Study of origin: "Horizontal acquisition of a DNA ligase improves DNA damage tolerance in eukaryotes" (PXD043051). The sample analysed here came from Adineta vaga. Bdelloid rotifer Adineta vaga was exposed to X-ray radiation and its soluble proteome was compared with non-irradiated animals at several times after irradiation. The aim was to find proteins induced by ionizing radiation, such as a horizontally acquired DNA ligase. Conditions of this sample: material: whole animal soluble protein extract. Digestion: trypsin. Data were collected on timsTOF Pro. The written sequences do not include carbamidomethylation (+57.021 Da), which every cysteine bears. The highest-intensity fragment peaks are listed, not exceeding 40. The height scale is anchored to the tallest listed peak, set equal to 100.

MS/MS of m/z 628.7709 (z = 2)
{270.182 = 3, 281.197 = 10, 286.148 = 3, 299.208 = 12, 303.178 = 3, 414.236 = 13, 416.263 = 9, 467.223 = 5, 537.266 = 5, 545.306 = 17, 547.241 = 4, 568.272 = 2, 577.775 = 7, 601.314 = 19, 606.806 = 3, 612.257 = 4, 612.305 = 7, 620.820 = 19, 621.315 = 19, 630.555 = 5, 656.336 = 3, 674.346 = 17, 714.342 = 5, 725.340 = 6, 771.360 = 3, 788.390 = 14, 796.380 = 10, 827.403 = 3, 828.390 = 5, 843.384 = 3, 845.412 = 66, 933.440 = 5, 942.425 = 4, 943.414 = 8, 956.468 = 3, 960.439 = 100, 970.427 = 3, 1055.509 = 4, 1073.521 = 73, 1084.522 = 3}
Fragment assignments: y7++ at 467.223 | y8++ at 547.241 | y4 at 612.257 | y5 at 725.340 | y6 at 796.380 | y7 at 933.440
First choice: YCHALCNYR
Est. probability: 90%
Modifications: only the fixed ones | Theoretical neutral mass: 1255.5226 Da | Share of listed intensity explained: 7% | Bond coverage: 5 of 8 | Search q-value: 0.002 | Precursor neutral mass: 1255.527 Da | Residues the ladder does not order: C6-R9